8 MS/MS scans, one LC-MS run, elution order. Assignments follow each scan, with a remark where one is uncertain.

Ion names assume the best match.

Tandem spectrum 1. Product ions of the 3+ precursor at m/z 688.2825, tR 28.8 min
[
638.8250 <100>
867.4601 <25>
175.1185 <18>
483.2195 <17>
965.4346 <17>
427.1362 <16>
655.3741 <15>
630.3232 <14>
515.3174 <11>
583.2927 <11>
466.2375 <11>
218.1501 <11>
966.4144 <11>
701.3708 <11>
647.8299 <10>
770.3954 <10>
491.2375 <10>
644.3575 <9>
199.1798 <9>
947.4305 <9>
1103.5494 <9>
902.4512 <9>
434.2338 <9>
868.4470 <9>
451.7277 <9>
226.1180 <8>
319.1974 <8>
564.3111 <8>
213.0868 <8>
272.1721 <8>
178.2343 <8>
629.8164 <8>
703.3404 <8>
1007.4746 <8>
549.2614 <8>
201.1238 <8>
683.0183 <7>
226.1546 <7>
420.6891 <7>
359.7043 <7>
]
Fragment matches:
y(2) +AK: 218.15
y(3) +T: 319.20
y(5) +PV: 515.32
y(9): 965.43
y(9)(2+): 483.22
y(2)-NH3: 201.12
y(7)-H3PO4: 655.37
y(8)-H3PO4: 770.40
y(9)-H3PO4: 867.46
y(9)-H2O: 947.43
y(9)-H3PO4(2+): 434.23
b(7)-H2O(2+): 427.14
Candidate: KSHS[Phospho]S[Phospho]PSLNPDAS[Phospho]PVTAK - 0.25 or KSHSS[Phospho]PS[Phospho]LNPDAS[Phospho]PVTAK - 0.20 or KS[Phospho]HSS[Phospho]PSLNPDAS[Phospho]PVTAK - 0.20 or KSHS[Phospho]SPS[Phospho]LNPDAS[Phospho]PVTAK - 0.05
The peaks do not settle the modification site.

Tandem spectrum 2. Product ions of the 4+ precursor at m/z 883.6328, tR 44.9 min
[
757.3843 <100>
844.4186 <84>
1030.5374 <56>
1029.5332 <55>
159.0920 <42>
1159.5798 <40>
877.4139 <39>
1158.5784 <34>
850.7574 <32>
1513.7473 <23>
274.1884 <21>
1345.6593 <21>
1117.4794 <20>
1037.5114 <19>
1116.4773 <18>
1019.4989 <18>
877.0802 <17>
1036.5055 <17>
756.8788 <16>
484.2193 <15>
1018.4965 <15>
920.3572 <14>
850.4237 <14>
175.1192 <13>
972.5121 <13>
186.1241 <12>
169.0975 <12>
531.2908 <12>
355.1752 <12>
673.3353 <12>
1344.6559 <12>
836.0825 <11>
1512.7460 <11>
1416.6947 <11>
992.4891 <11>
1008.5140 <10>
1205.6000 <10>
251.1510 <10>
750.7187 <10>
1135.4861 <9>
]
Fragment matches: no ion series assigned
Candidate: no reliable match

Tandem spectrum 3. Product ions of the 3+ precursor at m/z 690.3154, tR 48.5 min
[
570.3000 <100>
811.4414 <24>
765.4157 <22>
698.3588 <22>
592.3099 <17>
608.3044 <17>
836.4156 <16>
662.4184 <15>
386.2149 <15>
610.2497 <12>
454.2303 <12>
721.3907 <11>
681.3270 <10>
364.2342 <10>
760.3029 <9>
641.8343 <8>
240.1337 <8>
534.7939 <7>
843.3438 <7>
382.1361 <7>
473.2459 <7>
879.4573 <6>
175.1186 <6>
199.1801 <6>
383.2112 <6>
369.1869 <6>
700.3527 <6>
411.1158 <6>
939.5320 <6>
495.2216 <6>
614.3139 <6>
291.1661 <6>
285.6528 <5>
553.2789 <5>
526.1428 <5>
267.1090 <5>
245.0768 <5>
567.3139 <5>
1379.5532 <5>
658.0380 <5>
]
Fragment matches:
y(3) +SGK: 291.17
y(4) +Y: 454.23
y(5) +I: 567.31
y(7) +PT: 765.42
y(7)(2+): 383.21
y(8) +N: 879.46
b(7): 760.30
b(8)-H2O: 843.34
Candidate: AHS[Phospho]VN[Deamidated]GITEEANPTIYSGK - 0.85
Protein match: Cold shock domain-containing protein E1 (Csde1, Q91W50); Location: 582-600

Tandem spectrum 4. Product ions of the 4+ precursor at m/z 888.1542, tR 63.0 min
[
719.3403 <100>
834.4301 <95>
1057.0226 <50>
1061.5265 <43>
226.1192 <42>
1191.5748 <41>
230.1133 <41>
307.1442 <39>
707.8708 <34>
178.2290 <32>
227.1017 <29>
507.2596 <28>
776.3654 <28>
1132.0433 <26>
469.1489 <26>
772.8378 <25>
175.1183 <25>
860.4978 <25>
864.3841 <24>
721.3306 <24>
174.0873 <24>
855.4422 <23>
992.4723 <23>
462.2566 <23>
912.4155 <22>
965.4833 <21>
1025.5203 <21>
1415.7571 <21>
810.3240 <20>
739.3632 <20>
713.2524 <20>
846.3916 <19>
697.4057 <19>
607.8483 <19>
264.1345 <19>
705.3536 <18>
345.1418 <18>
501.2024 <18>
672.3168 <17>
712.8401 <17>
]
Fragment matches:
y(2) +C[Carbamidomethyl]K: 307.14
y(4) +SL: 507.26
y(6) +PD: 719.34
y(10): 1061.53
y(13)(2+) +PQK: 707.87
b(2) +TQ: 230.11
b(3) +D: 345.14
internal PGA: 226.12
Candidate: TQDQQEYYVTT[Phospho]PGAEVEDPQKATAVPDSLC[Carbamidomethyl]K as its M+1 isotope - 0.30 or TQDQQEY[Phospho]YVTTPGAEVEDPQKATAVPDSLC[Carbamidomethyl]K as its M+1 isotope - 0.30 or TQDQQEYY[Phospho]VTTPGAEVEDPQKATAVPDSLC[Carbamidomethyl]K as its M+1 isotope - 0.25 or TQDQQEYYVT[Phospho]TPGAEVEDPQKATAVPDSLC[Carbamidomethyl]K as its M+1 isotope - 0.10
The peaks do not settle the modification site.
Protein match: Ankyrin-2 (Ank2, Q8C8R3); Location: 3708-3738

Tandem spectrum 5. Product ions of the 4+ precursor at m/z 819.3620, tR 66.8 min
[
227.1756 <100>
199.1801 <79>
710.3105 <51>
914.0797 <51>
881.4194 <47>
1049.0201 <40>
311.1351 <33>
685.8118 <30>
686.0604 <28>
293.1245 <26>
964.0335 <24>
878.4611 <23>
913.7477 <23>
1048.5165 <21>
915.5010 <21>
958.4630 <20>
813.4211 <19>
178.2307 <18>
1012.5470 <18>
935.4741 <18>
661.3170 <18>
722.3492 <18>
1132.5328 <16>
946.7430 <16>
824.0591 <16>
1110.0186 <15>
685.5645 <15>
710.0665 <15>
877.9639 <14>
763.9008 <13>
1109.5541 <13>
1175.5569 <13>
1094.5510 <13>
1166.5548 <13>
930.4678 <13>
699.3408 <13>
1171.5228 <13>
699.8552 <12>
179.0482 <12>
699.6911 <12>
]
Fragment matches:
y(13)(2+): 699.86
y(14)(2+) +K: 763.90
y(15)(2+) +V: 813.42
y(16)(2+) +E: 877.96
y(17)(2+) +D: 935.47
y(19)(2+) +PE: 1048.52
y(19)(3+): 699.34
b(2) +LL: 227.18
y(11)-H2O: 1109.55
a(2): 199.18
y(16)(2+) iso1: 878.46
y(19)(2+) iso1: 1049.02
Candidate: LLLPGS[Phospho]S[Phospho]PSS[Phospho]PEDEVKDREGEVTASHGLK - 0.45 or LLLPGSS[Phospho]PS[Phospho]S[Phospho]PEDEVKDREGEVTASHGLK - 0.30 or LLLPGS[Phospho]S[Phospho]PS[Phospho]SPEDEVKDREGEVTASHGLK - 0.10 or LLLPGS[Phospho]SPS[Phospho]S[Phospho]PEDEVKDREGEVTASHGLK - 0.05
The peaks do not settle the modification site.
Protein match: Protein furry homolog (Fry, E9Q8I9); Location: 1374-1402

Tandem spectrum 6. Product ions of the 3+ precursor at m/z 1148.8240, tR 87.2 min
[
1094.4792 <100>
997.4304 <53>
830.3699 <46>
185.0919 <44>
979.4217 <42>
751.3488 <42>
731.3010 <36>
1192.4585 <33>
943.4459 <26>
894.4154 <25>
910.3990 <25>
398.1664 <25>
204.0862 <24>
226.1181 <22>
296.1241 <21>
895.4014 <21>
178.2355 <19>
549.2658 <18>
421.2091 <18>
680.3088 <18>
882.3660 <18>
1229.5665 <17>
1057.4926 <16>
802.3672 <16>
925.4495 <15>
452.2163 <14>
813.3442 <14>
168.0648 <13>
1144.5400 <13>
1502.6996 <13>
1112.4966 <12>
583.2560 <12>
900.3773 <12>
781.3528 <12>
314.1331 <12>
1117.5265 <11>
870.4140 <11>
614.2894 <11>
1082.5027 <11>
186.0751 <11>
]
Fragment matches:
y(10): 1192.46
b(3) +PAG: 226.12
b(5) +GD: 398.17
b(8) +FGE: 731.30
b(9) +V: 830.37
b(10) +L: 943.45
b(11) +N: 1057.49
b(12) +S: 1144.54
y(2)-H3PO4: 185.09
y(3)-H3PO4: 314.13
y(8)-H3PO4: 900.38
y(9)-H3PO4: 997.43
y(10)-H3PO4: 1094.48
b(10)-H2O: 925.45
a(9): 802.37
internal EPPP: 421.21
internal PPEQ: 452.22
internal PPPEQ: 549.27
internal PPEQM: 583.26
internal PPPEQM: 680.31
Candidate: PAGGDFGEVLNSTANATSTMTTEPPPEQMTES[Phospho]P - 0.85
Protein match: Tumor protein D52 (Tpd52, Q62393); Location: 192-224

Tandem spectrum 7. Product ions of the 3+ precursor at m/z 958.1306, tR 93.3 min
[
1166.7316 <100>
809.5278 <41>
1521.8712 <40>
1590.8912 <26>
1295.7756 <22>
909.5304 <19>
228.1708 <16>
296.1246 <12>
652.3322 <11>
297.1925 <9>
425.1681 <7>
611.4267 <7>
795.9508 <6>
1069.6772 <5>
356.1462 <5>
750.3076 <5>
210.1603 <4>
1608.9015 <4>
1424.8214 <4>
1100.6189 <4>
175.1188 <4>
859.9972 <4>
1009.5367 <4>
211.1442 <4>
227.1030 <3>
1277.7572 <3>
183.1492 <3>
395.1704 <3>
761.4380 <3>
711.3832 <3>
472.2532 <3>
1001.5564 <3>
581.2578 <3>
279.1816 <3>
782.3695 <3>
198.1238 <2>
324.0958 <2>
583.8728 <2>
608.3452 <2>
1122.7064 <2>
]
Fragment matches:
y(8): 1001.56
y(9) +V: 1100.62
b(4): 472.25
b(7)-H3PO4: 711.38
Candidate: RLSN[Deamidated]GS[Phospho]IDSTDDTSQIVELQELLEK as its M+1 isotope - 0.30 or RLSNGSIDSTDDTS[Phospho]QIVELQELLEK as its M+2 isotope - 0.05 or RLSNGSIDS[Phospho]TDDTSQIVELQELLEK as its M+2 isotope - 0.05

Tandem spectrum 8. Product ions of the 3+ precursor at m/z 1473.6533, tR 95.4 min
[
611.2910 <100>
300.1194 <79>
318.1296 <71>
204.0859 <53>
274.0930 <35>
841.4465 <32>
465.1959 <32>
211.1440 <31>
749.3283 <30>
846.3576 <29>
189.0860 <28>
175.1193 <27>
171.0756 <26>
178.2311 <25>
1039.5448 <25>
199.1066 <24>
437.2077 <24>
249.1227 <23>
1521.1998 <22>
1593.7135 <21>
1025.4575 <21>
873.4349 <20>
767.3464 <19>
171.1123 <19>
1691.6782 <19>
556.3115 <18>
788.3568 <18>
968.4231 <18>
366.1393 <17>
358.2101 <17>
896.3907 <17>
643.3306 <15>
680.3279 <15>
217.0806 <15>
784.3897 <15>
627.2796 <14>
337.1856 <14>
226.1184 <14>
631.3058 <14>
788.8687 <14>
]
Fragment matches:
y(1) +R: 175.12
y(5): 611.29
y(14): 1691.68
y(14)(2+): 846.36
b(2) +TS: 189.09
b(3) +E: 318.13
b(4) +F: 465.20
b(8): 873.43
y(7)-H3PO4: 767.35
y(8)-H3PO4: 896.39
y(14)-H3PO4: 1593.71
b(2)-H2O: 171.08
b(3)-H2O: 300.12
internal VA: 171.11
internal PT: 199.11
internal PL: 211.14
internal SE: 217.08
internal PLF: 358.21
internal PTPLF: 556.31
Candidate: TSEFPTPLFSGPLEPVAC[Carbamidomethyl]GSVISEGS[Phospho]PLTEQEESS[Phospho]PSHDR as its M+1 isotope - 0.15 or TSEFPTPLFS[Phospho]GPLEPVAC[Carbamidomethyl]GSVISEGSPLTEQEESS[Phospho]PSHDR as its M+1 isotope - 0.15 or TSEFPTPLFSGPLEPVAC[Carbamidomethyl]GS[Phospho]VISEGSPLTEQEESS[Phospho]PSHDR as its M+1 isotope - 0.05 or TSEFPTPLFSGPLEPVAC[Carbamidomethyl]GSVIS[Phospho]EGSPLTEQEESS[Phospho]PSHDR as its M+1 isotope - 0.05
The peaks do not settle the modification site.

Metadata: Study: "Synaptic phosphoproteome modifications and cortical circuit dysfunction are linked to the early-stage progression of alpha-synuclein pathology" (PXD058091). The sample comes from Mus musculus. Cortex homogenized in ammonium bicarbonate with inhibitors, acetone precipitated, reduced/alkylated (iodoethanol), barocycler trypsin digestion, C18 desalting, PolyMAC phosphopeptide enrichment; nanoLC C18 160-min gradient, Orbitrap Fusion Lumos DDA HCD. Experimental condition: strain: C57; material: sensorimotor cortex homogenate; treatment: alpha-synuclein preformed fibrils; time: 3 months post-injection; extract: phosphopeptide enrichment (PolyMAC). Enzyme: trypsin. These are HCD spectra acquired on Orbitrap Fusion Lumos.